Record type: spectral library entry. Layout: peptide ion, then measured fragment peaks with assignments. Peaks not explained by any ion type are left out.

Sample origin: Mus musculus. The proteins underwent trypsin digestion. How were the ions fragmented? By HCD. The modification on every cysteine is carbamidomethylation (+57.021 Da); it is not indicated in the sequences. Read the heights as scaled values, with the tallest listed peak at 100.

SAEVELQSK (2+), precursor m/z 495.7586
72.081 31 immonium V
84.045 16 immonium E-H2O
84.081 48 immonium K-NH3
86.097 73 immonium L/I
101.071 12 immonium Q
102.055 37 immonium E
129.102 97 y_1-H2O
130.086 33 y_1-NH3
131.081 100 a_2
147.113 44 y_1
159.076 93 b_2
234.145 22 y_2
288.118 35 b_3
362.202 13 y_3
475.286 23 y_4
604.327 35 y_5
703.394 30 y_6
832.435 22 y_7
Conf.: very strong

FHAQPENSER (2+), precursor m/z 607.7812
101.071 8 immonium Q
102.055 7 immonium E
110.072 33 immonium H
120.081 8 immonium F
175.119 22 y_1
209.103 11 internal HA
257.138 22 a_2
285.134 100 b_2
337.160 6 internal HAQ
356.173 43 b_3
484.228 15 b_4
534.246 36 y_9²⁺
714.305 7 y_6-NH3
731.330 72 y_6
842.351 7 y_7-NH3
859.385 27 y_7
930.425 90 y_8
Conf.: very strong

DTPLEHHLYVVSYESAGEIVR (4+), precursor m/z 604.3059
175.119 25 y_1
189.087 11 a_2
274.188 10 y_2
387.270 23 y_3
516.317 17 y_4
553.765 22 b_9²⁺
573.336 100 y_5
614.304 10 internal PLEHH
644.376 25 y_6
652.834 15 b_11²⁺
687.344 40 b_12-H2O²⁺
696.349 18 b_12²⁺
731.405 53 y_7
768.875 11 b_13-H2O²⁺
842.418 12 b_14²⁺
860.445 9 y_8
943.467 9 b_8
1090.540 14 y_19-H2O²⁺
1205.585 9 b_10
Conf.: very strong

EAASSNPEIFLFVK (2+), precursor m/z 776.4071
120.081 20 immonium F
129.102 15 y_1-H2O
130.086 10 y_1-NH3
131.081 9 internal AS-CO
141.066 5 internal AS-H2O
147.113 20 y_1
159.077 9 internal AS
173.092 24 a_2
183.077 14 b_2-H2O
199.108 5 internal PE-CO
201.087 34 b_2
212.104 5 internal NP
227.102 12 internal PE
246.181 12 y_2
254.114 17 b_3-H2O
261.159 8 internal IF
272.125 12 b_3
340.187 11 internal PEI
341.146 23 b_4-H2O
359.158 5 b_4
393.250 20 y_3
428.178 7 b_5-H2O
487.258 11 internal PEIF
496.794 19 y_8²⁺
506.334 17 y_4
600.340 10 internal PEIFL
653.404 25 y_5
747.407 14 internal PEIFLF
766.491 12 y_6
895.531 7 y_7
992.582 100 y_8
1106.625 20 y_9
1193.657 16 y_10
1280.691 20 y_11
1351.722 10 y_12
Conf.: very strong

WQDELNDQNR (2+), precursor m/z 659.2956
101.071 17 immonium Q
102.055 16 immonium E
159.091 100 immonium W
175.119 68 y_1
298.117 30 b_2-NH3
315.146 11 b_2
417.220 24 y_3
532.246 18 y_4
646.287 38 y_5
759.374 30 y_6
888.422 21 y_7
1003.442 90 y_8
1114.473 36 y_9-NH3
1131.495 19 y_9
Conf.: very strong

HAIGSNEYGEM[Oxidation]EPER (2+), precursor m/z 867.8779
136.075 10 immonium Y
175.118 10 y_1
181.108 35 a_2
209.103 100 b_2
304.176 28 b_3-H2O
322.187 25 b_3
379.208 6 b_4
401.215 13 y_3
677.297 6 y_5
709.322 9 b_7
799.354 9 y_14²⁺
835.874 48 precursor-CH4SO²⁺
858.867 27 precursor-H2O²⁺
863.350 10 y_7
872.388 6 b_8
962.414 7 y_8-CH4SO
1026.411 11 y_8
1205.490 7 b_11
1269.501 5 y_10
1270.512 5 y_10 13C
1292.539 5 y_11-CH4SO
1349.564 21 y_12-CH4SO
1413.552 35 y_12
1462.640 29 y_13-CH4SO
1526.642 46 y_13
1597.669 13 y_14
Conf.: strong